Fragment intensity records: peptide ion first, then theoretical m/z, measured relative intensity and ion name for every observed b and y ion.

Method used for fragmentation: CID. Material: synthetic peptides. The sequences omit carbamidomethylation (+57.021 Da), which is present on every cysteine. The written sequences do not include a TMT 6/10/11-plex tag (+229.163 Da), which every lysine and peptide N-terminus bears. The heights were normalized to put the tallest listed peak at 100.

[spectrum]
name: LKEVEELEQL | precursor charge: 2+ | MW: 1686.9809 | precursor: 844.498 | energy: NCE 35
{"mz": 343.254, "int": 4} (b1)
{"mz": 529.337, "int": 11} (b5^2)
{"mz": 593.858, "int": 28} (b6^2)
{"mz": 650.400, "int": 29} (b7^2)
{"mz": 673.374, "int": 1} (y9^2)
{"mz": 700.512, "int": 6} (b2)
{"mz": 714.921, "int": 85} (b8^2)
{"mz": 760.372, "int": 1} (y6)
{"mz": 778.950, "int": 100} (b9^2)
{"mz": 829.555, "int": 4} (b3)
{"mz": 928.623, "int": 3} (b4)
{"mz": 1057.666, "int": 5} (b5)
{"mz": 1186.708, "int": 5} (b6)
{"mz": 1299.792, "int": 5} (b7)
{"mz": 1345.741, "int": 1} (y9)
{"mz": 1428.835, "int": 9} (b8)

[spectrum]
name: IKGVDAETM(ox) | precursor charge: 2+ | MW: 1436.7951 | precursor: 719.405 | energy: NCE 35
{"mz": 267.101, "int": 4} (y2)
{"mz": 343.254, "int": 3} (b1)
{"mz": 428.805, "int": 5} (b4^2)
{"mz": 467.181, "int": 1} (y4)
{"mz": 486.318, "int": 100} (b5^2)
{"mz": 521.837, "int": 8} (b6^2)
{"mz": 582.208, "int": 1} (y5)
{"mz": 586.358, "int": 45} (b7^2)
{"mz": 636.882, "int": 74} (b8^2)
{"mz": 681.276, "int": 1} (y6)
{"mz": 700.512, "int": 5} (b2)
{"mz": 738.297, "int": 1} (y7)
{"mz": 856.602, "int": 3} (b4)
{"mz": 971.629, "int": 8} (b5)
{"mz": 1042.666, "int": 3} (b6)
{"mz": 1095.555, "int": 4} (y8)
{"mz": 1171.709, "int": 10} (b7)
{"mz": 1272.756, "int": 4} (b8)

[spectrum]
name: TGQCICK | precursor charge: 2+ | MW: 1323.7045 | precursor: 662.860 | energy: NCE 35
{"mz": 331.218, "int": 33} (b1)
{"mz": 376.276, "int": 59} (y1)
{"mz": 388.239, "int": 24} (b2)
{"mz": 405.214, "int": 10} (y4^2)
{"mz": 469.243, "int": 3} (y5^2)
{"mz": 497.754, "int": 2} (y6^2)
{"mz": 516.298, "int": 59} (b3)
{"mz": 536.306, "int": 100} (y2)
{"mz": 649.390, "int": 61} (y3)
{"mz": 676.329, "int": 41} (b4)
{"mz": 789.413, "int": 40} (b5)
{"mz": 809.421, "int": 74} (y4)
{"mz": 937.480, "int": 16} (y5)
{"mz": 949.443, "int": 39} (b6)
{"mz": 994.501, "int": 91} (y6)

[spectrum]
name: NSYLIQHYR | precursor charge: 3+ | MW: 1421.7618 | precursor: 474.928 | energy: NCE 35
{"mz": 175.119, "int": 9} (y1)
{"mz": 238.124, "int": 6} (y3^2)
{"mz": 302.154, "int": 4} (y4^2)
{"mz": 338.182, "int": 25} (y2)
{"mz": 344.213, "int": 2} (b1)
{"mz": 358.696, "int": 24} (y5^2)
{"mz": 415.238, "int": 11} (y6^2)
{"mz": 431.245, "int": 19} (b2)
{"mz": 496.769, "int": 2} (y7^2)
{"mz": 540.285, "int": 1} (y8^2)
{"mz": 543.301, "int": 17} (b7^2)
{"mz": 594.308, "int": 57} (b3)
{"mz": 603.300, "int": 100} (y4)
{"mz": 624.832, "int": 7} (b8^2)
{"mz": 707.393, "int": 99} (b4)
{"mz": 716.384, "int": 37} (y5)
{"mz": 820.477, "int": 16} (b5)
{"mz": 829.468, "int": 7} (y6)
{"mz": 948.535, "int": 9} (b6)